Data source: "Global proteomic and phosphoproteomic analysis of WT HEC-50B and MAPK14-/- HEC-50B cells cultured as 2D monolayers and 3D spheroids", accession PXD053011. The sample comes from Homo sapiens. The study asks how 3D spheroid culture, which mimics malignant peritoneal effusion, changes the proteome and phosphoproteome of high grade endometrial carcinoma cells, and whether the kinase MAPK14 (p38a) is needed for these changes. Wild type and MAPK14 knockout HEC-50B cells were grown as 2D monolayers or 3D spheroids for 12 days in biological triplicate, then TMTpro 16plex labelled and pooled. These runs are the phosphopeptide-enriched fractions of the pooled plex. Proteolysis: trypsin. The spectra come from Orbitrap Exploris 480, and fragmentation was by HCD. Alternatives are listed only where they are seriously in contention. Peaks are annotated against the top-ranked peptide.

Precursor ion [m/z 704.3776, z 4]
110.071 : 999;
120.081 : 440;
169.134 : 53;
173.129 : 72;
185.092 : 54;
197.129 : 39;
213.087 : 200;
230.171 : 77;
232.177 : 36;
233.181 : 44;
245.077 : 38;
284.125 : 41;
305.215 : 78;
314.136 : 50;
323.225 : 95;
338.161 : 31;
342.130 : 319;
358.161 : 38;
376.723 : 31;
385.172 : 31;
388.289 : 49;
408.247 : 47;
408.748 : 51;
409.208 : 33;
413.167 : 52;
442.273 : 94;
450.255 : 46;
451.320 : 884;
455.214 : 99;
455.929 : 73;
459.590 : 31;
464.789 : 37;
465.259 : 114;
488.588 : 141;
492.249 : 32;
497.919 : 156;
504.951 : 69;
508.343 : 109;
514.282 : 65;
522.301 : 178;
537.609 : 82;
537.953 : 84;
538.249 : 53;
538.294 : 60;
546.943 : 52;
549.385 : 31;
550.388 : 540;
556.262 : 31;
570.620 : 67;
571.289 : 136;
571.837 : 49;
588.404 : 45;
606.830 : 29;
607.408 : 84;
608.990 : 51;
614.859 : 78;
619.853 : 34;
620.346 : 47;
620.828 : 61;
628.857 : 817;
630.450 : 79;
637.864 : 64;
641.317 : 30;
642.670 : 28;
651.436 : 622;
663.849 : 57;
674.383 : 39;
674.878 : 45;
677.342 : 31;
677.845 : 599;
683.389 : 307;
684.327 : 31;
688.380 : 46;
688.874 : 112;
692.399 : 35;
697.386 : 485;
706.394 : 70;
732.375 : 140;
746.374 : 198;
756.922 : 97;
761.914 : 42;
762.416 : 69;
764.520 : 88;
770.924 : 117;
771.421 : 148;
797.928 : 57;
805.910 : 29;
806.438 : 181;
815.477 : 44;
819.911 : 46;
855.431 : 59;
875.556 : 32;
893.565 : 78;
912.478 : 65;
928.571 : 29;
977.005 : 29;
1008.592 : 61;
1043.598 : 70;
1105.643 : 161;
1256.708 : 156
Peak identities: 451.320 y1 | 550.388 y2 | 651.436 y3 | 764.520 y4 | 893.565 y5 | 1008.592 y6 | 1105.643 y7 | 571.289 b6++ | 620.828 b7++ | 677.845 b8++ | 746.374 b9++ | 497.919 b9+++ | 819.911 b10++ | 546.943 b10+++ | 855.431 b11++ | 570.620 b11+++ | 641.317 b13+++ | 684.327 b14+++ | 875.556 y5-H2O | 815.477 b4-H3PO4 | 408.247 b4-H3PO4++ | 928.571 b5-H3PO4 | 464.789 b5-H3PO4++ | 1043.598 b6-H3PO4 | 522.301 b6-H3PO4++ | 571.837 b7-H3PO4++ | 1256.708 b8-H3PO4 | 628.857 b8-H3PO4++ | 697.386 b9-H3PO4++ | 770.924 b10-H3PO4++ | 806.438 b11-H3PO4++ | 912.478 b13-H3PO4++ | 977.005 b14-H3PO4++ | 185.092 internal PD-CO | 213.087 internal PD | 245.077 internal DE | 284.125 internal APD | 342.130 internal PDE | 358.161 internal DEL | 413.167 internal APDE | 455.214 internal PDEL | 556.262 internal PDELT | 110.071 imm(H) | 120.081 imm(F) | 305.215 tag ion | 771.421 b10-H3PO4++ iso1
Putative peptide: (tmtpro)-WRVS(ph)LDVNHFAPDELTVK(tmtpro)
Certainty: 99%
PTMs: a TMTpro tag on the N-terminus, phosphorylation on S4 and a TMTpro tag on K18
Molecular formula: C113[13C]14H199N28[15N]4O37P
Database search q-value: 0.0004
Protein match: Heat shock protein beta-1 (HSPB1, P04792)
Taxon: Homo sapiens